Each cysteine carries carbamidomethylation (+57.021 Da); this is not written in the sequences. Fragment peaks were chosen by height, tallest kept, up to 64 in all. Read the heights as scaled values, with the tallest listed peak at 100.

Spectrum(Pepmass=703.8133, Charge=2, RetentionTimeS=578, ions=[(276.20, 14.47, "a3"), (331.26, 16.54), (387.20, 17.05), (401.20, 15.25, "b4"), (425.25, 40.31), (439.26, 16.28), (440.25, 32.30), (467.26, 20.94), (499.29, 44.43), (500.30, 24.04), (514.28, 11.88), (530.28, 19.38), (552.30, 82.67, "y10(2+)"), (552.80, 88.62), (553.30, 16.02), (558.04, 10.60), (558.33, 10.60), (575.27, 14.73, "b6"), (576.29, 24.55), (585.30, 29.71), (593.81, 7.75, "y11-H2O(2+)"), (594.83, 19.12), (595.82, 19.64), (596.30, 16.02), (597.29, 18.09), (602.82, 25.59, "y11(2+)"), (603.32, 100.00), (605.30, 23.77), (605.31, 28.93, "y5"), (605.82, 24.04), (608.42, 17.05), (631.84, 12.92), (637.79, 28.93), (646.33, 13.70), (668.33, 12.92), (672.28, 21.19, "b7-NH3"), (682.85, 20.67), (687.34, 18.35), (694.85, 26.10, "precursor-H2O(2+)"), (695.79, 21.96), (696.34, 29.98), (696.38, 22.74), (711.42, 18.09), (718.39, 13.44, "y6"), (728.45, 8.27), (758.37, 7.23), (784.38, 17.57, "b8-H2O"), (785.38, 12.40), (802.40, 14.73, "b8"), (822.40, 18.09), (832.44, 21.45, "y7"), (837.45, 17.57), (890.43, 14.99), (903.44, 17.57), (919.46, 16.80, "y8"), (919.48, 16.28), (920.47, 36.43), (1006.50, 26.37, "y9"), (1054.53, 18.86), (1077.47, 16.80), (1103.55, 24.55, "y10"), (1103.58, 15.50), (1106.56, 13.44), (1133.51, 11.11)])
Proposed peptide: SDTPSSNLSYQAH [secure]
Mods: none
Chemical formula: C58H87N17O24
Calculated monoisotopic mass: 1405.6110 Da
Mass error: +0.8 ppm
Explained intensity: 25%
Cleavages seen: 7 of 12
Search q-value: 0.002
Protein: Probable serine/threonine-protein kinase RTK1 (RTK1, Q12100)
Cleavage: one end was not made by the enzyme
Order taken from the database: S1-D2, S9-H13

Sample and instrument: Sample origin: Saccharomyces cerevisiae. Digestion: trypsin. Fragment tolerance: 0.5 m/z.